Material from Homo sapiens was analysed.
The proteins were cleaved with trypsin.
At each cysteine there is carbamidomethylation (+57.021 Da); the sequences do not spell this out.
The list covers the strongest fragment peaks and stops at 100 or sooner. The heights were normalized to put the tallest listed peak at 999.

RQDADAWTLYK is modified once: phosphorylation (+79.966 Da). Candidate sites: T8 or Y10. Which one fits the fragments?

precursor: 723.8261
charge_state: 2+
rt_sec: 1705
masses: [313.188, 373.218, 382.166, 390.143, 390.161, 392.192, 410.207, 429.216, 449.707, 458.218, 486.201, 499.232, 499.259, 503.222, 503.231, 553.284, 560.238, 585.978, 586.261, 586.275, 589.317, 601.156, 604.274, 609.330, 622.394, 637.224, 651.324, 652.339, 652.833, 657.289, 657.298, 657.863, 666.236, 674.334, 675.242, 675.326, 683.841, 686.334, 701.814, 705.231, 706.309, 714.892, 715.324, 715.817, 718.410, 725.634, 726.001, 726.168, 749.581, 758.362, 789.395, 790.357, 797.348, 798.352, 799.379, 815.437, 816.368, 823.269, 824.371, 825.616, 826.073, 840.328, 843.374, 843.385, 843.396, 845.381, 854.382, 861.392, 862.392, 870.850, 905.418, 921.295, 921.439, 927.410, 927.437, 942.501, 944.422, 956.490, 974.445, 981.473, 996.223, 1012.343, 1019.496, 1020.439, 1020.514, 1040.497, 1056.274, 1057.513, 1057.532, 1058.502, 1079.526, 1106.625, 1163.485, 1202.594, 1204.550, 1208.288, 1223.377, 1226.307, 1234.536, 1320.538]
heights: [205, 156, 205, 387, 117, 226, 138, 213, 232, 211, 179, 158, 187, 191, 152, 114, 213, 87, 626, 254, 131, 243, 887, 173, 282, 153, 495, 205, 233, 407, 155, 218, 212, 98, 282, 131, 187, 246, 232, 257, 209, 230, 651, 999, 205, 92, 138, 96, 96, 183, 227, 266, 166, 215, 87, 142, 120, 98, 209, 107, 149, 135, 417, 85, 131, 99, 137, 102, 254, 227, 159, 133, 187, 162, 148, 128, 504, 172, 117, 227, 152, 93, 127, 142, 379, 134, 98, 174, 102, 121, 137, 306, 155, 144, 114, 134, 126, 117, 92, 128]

Site: Y10. Peptide: RQDADAWTLY[+79.9663]K. Y10, not T8, is consistent with y2 at 390.143, b8 at 944.422 and b9 at 1057.513.

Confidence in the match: confident
Fragment matches: 390.143 y2; 503.231 y3; 604.274 y4; 790.357 y5; 861.392 y6; 586.261 b5; 657.298 b6; 843.374 b7; 944.422 b8; 1057.513 b9; 486.201 y3-NH3; 843.385 y6-H2O; 927.410 b8-NH3; 1040.497 b9-NH3; 715.324 p-NH3++